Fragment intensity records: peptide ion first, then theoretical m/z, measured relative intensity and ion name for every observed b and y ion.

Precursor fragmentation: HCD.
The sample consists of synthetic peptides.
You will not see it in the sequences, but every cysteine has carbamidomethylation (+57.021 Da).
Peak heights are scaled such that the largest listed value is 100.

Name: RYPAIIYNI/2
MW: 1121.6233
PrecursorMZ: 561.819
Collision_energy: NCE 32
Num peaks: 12
132.10 10 y_1
246.14 21 y_2
320.17 4 b_2
357.72 3 b_6++
409.21 5 y_3
439.25 1 b_7++
488.26 16 b_4
496.27 1 b_8++
601.35 80 b_5
714.43 100 b_6
877.49 39 b_7
991.54 20 b_8

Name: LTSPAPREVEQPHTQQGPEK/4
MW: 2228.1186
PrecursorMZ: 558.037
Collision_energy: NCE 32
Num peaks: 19
147.11 9 y_1
215.14 14 b_2
373.21 4 y_3
430.23 3 y_4
462.73 4 y_8++
511.26 16 y_9++
575.29 1 y_10++
587.30 9 y_15+++
610.97 7 y_16+++
643.33 61 y_17+++
672.34 100 y_18+++
686.35 4 y_6
695.01 2 b_19+++
706.02 42 y_19+++
787.39 9 y_7
880.44 4 y_15++
924.45 3 y_8
964.48 7 y_17++
1021.51 5 y_9

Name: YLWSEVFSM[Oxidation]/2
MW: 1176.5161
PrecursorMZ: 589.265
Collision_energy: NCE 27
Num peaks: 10
166.05 89 y_1
253.09 100 y_2
277.15 19 b_2
400.15 54 y_3
463.23 12 b_3
499.22 12 y_4
550.27 6 b_4
679.31 10 b_5
778.38 12 b_6
901.38 18 y_7

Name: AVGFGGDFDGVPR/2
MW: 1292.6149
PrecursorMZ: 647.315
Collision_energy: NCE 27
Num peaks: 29
171.11 49 b_2
175.12 3 y_1
228.13 39 b_3
272.17 51 y_2
345.68 1 y_6++
371.24 3 y_3
375.20 7 b_4
403.20 1 y_7++
428.26 30 y_4
431.71 1 y_8++
432.22 3 b_5
460.22 4 y_9++
489.25 1 b_6
533.75 15 y_10++
543.29 16 y_5
562.26 20 y_11++
604.27 2 b_7
611.80 8 y_12++
690.36 21 y_6
751.34 1 b_8
805.38 10 y_7
862.41 26 y_8
866.37 1 b_9
919.43 100 y_9
923.39 1 b_10
1022.46 2 b_11
1066.50 13 y_10
1123.52 67 y_11
1222.59 1 y_12